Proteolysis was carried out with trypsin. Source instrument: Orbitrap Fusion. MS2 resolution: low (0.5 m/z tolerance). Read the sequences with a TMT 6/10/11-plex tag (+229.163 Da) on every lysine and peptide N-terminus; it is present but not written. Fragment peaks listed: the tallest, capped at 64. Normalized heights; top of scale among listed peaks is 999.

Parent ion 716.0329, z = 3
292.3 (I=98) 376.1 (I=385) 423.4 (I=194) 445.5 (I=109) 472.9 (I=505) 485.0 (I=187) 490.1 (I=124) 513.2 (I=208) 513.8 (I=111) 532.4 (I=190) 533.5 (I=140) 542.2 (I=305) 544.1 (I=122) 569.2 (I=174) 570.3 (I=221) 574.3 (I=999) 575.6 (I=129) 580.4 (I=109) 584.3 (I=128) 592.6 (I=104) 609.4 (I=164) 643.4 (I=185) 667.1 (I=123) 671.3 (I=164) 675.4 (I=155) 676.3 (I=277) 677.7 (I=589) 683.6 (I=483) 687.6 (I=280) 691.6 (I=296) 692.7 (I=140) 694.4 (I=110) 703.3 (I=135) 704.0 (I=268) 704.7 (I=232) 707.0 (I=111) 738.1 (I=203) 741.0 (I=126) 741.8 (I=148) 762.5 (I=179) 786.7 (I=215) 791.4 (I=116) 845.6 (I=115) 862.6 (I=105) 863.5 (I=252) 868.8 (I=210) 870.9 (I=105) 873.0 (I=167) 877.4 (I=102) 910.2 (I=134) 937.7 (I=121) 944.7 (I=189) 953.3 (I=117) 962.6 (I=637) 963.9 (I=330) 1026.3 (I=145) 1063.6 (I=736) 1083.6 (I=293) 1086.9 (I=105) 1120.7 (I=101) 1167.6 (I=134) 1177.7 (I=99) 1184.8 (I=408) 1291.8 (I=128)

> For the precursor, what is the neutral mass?
It comes to 2145.077 Da, via (m/z − 1.00728) × 3.

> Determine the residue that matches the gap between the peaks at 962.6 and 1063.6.
The residue matching the gap of 101.0 is threonine (T), residue mass 101.0.

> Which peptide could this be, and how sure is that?
1) SVSTASTVTGGNNS(+79.97)PTK, almost certain, 99%

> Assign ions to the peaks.
472.9 = b8-H2O++; 513.8 = y7++; 532.4 = b9++; 542.2 = y8++; 574.3 = y3; 580.4 = b11-H2O++; 643.4 = y4-H3PO4; 675.4 = b5; 683.6 = p-H3PO4+++; 687.6 = y12-H3PO4++; 694.4 = b13-H2O++; 738.1 = b14-H3PO4++; 762.5 = b6; 786.7 = b15-H3PO4++ or b14++; 845.6 = b7-H2O; 863.5 = b7; 962.6 = b8; 1063.6 = b9; 1083.6 = y8; 1120.7 = b10; 1167.6 = y9-NH3; 1177.7 = b11; 1184.8 = y9; 1291.8 = b12

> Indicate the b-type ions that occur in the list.
b5, b6, b7, b8, b9, b10, b11 and b12.

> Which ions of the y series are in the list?
y3, y7, y8 and y9.

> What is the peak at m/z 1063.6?
Peak m/z 1063.6 -> b9: the first 9 residues (SVSTASTVT), charge 1+.